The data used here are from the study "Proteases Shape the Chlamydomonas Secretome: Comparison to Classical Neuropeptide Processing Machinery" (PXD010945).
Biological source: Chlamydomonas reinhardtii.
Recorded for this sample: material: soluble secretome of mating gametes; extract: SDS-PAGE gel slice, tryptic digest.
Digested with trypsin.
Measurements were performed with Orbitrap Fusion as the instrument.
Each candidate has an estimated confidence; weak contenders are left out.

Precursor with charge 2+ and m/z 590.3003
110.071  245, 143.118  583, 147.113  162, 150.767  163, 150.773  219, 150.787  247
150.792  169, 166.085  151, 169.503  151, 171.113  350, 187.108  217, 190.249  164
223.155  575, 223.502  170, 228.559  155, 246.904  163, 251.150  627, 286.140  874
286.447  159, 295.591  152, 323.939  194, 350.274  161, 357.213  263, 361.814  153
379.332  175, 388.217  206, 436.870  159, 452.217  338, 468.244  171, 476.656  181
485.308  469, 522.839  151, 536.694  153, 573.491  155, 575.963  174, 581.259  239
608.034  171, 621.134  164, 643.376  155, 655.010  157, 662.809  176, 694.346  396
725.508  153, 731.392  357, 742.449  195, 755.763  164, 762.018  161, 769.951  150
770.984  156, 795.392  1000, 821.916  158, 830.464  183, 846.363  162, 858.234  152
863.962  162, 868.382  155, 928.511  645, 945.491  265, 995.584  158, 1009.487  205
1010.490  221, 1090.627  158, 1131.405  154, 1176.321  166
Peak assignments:
  143.12 a2
  147.11 y1
  171.11 b2
  286.14 b3
  388.22 y4-CH4SO
  452.22 y4
  468.24 b5-H2O
  581.26 y5
  694.35 y6
  731.39 y7-CH4SO
  795.39 y7
  830.46 y8-CH4SO
  945.49 y9-CH4SO
  1009.49 y9
  1010.49 y9 isotope
Candidate: VADVTLESAM[+15.9949]K
Reliability: confident, 99%
Competing matches: none
Precursor error: +0.6 ppm
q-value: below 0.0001
From protein: Uncharacterized protein (CHLRE_02g142126v5, A8JDK1)
Protein positions: 2-12
Organism: Chlamydomonas reinhardtii
Observed mass: 1178.586 Da